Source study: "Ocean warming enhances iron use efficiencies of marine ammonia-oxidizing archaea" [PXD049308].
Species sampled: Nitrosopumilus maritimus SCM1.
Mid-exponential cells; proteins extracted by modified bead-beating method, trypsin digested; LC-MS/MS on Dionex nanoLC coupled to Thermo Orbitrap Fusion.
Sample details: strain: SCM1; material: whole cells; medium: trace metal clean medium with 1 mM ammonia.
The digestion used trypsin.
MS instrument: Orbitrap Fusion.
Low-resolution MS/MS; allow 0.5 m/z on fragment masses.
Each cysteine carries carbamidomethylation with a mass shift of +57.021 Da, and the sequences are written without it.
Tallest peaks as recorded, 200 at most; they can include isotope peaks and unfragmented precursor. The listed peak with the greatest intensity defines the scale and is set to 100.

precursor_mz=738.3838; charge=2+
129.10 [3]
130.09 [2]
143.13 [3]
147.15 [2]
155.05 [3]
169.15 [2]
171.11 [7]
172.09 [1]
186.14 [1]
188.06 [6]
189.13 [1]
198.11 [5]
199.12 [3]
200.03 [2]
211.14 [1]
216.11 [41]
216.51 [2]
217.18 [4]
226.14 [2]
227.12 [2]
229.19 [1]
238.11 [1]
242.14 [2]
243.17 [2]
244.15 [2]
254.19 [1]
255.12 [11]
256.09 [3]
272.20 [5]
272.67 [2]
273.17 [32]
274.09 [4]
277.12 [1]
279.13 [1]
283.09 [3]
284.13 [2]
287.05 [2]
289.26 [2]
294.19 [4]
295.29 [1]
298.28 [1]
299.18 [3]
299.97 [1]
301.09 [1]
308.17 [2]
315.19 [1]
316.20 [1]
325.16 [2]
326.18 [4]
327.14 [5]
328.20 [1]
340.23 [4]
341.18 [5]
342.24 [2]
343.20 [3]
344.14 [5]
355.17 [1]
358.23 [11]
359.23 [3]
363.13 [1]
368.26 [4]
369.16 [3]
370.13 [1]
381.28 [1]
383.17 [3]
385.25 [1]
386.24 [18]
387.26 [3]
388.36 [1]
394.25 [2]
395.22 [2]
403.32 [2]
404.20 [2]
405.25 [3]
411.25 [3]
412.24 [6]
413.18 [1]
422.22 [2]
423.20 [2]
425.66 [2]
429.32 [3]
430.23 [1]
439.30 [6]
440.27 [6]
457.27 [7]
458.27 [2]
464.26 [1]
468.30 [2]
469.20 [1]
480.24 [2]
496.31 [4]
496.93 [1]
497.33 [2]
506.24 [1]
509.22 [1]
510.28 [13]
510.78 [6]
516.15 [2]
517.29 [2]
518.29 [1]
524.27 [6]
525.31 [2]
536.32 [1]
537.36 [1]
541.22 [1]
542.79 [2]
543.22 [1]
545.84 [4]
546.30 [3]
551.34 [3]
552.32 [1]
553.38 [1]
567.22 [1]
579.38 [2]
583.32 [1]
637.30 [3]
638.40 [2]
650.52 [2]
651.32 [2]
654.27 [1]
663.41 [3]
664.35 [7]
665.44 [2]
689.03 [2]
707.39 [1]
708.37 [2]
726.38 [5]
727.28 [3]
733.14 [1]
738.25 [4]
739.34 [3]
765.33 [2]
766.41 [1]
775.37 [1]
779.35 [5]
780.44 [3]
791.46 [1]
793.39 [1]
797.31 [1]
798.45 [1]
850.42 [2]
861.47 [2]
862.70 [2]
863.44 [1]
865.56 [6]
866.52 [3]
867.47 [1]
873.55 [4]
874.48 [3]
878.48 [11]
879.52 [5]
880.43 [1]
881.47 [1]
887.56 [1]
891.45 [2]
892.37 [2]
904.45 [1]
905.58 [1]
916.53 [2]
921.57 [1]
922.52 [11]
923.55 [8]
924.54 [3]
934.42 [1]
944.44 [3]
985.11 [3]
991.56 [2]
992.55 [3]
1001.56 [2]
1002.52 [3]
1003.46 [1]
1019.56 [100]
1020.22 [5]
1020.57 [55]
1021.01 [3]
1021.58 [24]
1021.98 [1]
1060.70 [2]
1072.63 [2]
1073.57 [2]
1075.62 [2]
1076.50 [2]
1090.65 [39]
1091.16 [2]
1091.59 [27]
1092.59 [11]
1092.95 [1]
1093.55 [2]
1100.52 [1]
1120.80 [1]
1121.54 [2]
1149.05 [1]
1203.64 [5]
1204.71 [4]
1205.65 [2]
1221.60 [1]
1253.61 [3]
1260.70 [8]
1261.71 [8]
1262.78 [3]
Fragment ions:
147.15,y1 +K
294.19,y2 +F
524.27,y4 +TE
637.30,y5 +L
865.56,y7 +PM
922.52,y8 +G
1019.56,y9 +P
510.28,y9++
1090.65,y10 +A
1203.64,y11 +I
1260.70,y12 +G
216.11,b2 +NT
273.17,b3 +G
386.24,b4 +I
457.27,b5 +A
708.37,b8 +PGP
129.10,y1-H2O
405.25,y3-H2O
1002.52,y9-NH3
1072.63,y10-H2O
198.11,b2-H2O
255.12,b3-H2O
368.26,b4-H2O
439.30,b5-H2O
440.27,b5-NH3
188.06,a2
358.23,a4
429.32,a5
387.26,b4 isotope
458.27,b5 isotope
525.31,y4 isotope
638.40,y5 isotope
866.52,y7 isotope
923.55,y8 isotope
1003.46,y9-NH3 isotope
1204.71,y11 isotope
1261.71,y12 isotope
Likeliest peptide: NTGIAPGPMLTEFK
Est. probability: 99%
Next best: none in contention
Mods: none; Formula: C66H106N16O20S; Calculated monoisotopic mass: 1474.7490 Da; Intensity explained: 46%; Backbone bonds with an ion: 11 of 13; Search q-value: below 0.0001; Taxon: Nitrosopumilus maritimus; Observed mass: 1474.753 Da; Stretches of unproven order: N1-T2, T11-E12